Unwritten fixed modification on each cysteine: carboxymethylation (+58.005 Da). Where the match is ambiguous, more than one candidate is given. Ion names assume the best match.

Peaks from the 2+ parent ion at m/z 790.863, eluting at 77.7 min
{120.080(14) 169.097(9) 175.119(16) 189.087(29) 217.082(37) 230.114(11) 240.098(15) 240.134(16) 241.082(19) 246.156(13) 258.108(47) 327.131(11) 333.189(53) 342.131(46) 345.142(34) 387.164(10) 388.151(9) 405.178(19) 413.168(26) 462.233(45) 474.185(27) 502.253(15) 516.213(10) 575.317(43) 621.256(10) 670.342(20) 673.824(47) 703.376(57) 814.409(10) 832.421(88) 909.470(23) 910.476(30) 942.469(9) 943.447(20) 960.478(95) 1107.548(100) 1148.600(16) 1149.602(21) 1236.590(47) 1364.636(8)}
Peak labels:
* 175.119 = y1 +R
* 246.156 = y2 +A
* 333.189 = y3 +S
* 462.233 = y4 +E
* 575.317 = y5 +L
* 703.376 = y6 +Q
* 832.421 = y7 +E
* 960.478 = y8 +Q
* 1107.548 = y9 +F
* 1236.590 = y10 +E
* 217.082 = b2 +SE
* 345.142 = b3 +Q
* 474.185 = b4 +E
* 621.256 = b5 +F
* 814.409 = y7-18
* 942.469 = y8-18
* 943.447 = y8-17
* 673.824 = y11-18^2
* 327.131 = b3-18
* 189.087 = a2
* 230.114 = EQ-28 internal
* 240.098 = EQ-18 internal
* 258.108 = EQ internal
* 405.178 = QEF internal
* 120.080 = immonium F
Hits:
1. SEQEFQEQLESAR, probability 0.99
Modified residues: none | Intensity explained: 76% | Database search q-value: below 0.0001 | Protein match: Methylcrotonoyl-CoA carboxylase subunit alpha, mitochondrial (MCCC1, Q96RQ3) | Order not fixed by the main ion series: S1-E2

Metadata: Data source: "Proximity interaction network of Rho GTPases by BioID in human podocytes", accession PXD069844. The sample was prepared from Homo sapiens. Sample details: material: immortalized podocytes, streptavidin pulldown. The proteins were cleaved with trypsin. Tandem mass spectra were obtained on Orbitrap Fusion.